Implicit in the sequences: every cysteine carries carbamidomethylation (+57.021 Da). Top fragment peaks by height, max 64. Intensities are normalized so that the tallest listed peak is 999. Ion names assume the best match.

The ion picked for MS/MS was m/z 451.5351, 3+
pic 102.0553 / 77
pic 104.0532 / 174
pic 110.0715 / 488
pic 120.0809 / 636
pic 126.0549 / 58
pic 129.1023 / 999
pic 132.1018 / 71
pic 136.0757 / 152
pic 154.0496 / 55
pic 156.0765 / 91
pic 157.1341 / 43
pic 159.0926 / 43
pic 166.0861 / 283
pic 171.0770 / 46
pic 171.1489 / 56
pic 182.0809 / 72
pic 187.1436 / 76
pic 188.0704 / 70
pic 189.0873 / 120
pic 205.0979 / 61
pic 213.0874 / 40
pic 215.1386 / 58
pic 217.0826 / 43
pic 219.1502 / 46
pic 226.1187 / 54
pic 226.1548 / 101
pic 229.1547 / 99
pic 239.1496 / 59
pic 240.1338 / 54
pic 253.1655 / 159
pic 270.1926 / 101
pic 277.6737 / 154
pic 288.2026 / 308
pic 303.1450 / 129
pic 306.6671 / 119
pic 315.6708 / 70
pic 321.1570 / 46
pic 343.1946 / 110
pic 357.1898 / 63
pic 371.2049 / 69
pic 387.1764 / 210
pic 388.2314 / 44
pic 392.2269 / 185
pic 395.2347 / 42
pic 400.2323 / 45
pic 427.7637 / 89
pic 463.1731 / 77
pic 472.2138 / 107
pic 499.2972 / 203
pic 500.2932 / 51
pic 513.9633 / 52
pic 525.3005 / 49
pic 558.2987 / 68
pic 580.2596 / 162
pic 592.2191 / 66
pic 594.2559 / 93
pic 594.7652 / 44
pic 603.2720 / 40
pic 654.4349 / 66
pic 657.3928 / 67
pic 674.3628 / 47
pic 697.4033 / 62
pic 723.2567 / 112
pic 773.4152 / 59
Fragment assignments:
102.06 imm(E)
104.05 imm(M)
110.07 imm(H)
120.08 b2-NH3²⁺
166.09 y1
239.15 b2-NH3
303.15 y2
306.67 b5-H2O²⁺
315.67 b5²⁺
371.20 b3
400.23 internal-RDK
463.17 y3
499.30 b4
592.22 y4
594.26 b9²⁺
723.26 y5
Peptide: VRDKMMECHF, probability 99%
Mods: only the fixed ones
Explained intensity: 36%
Bond coverage: 7 of 9
From protein: Mitochondrial tRNA-specific 2-thiouridylase 1 (TRMU, O75648)
Protein positions: 322-331
Taxon: Homo sapiens
Neutral mass: 1351.583 Da
Stretches of unproven order: V1-D3

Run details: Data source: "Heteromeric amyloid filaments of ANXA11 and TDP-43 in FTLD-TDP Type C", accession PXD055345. The sample originates from Homo sapiens. Experimental condition: material: prefrontal cortex, sarkosyl-insoluble filament extract; clinical group: FTLD-TDP type C; extract: sarkosyl-insoluble, chymotrypsin digest; fraction: 3. The digesting enzyme was chymotrypsin. The instrument in this experiment was Q Exactive Plus; ions were fragmented by HCD.